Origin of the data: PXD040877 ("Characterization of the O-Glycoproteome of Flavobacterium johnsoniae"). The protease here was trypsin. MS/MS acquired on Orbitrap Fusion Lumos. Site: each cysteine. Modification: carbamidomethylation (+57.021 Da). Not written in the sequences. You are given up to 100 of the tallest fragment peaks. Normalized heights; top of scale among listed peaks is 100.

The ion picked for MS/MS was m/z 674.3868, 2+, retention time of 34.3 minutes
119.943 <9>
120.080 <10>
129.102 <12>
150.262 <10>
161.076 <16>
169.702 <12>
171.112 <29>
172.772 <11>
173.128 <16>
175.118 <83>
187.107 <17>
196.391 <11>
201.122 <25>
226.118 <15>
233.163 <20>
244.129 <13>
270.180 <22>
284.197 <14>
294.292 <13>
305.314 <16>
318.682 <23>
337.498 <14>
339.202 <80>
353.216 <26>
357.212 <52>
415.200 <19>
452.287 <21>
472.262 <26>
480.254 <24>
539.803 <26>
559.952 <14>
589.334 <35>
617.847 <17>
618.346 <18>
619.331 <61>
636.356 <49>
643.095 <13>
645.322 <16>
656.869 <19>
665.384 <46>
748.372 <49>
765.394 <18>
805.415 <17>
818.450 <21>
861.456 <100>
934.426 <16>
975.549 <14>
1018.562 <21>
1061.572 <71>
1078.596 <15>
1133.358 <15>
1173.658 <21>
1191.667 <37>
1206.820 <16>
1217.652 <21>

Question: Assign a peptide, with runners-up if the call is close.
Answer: LGVSILEFGTRR [near certain, 99%]

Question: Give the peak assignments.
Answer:
175.118,y(1)
636.356,y(5)
765.394,y(6)
1078.596,y(9)
539.803,y(9)(2+)
589.334,y(10)(2+)
617.847,y(11)(2+)
171.112,b(2)
270.180,b(3)
357.212,b(4)
1173.658,b(11)
472.262,y(4)-NH3
618.346,y(5)-H2O
619.331,y(5)-NH3
748.372,y(6)-NH3
861.456,y(7)-NH3
1061.572,y(9)-NH3
1217.652,y(11)-NH3
339.202,b(4)-H2O
452.287,b(5)-H2O
665.384,prec-H2O(2+)
173.128,internal-SI-CO
187.107,internal-VS
201.122,internal-SI
226.118,internal-GVS-H2O
244.129,internal-GVS
120.080,imm. F

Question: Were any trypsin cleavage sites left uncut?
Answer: Yes: after R11 (1 in all).

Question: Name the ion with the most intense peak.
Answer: The signal at m/z 861.456 is annotated y(7)-NH3: the last 7 residues (LEFGTRR), charge 1+ after loss of ammonia.

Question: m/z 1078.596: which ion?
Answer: m/z 1078.596 is due to y(9), that is, the last 9 residues (SILEFGTRR), charge 1+.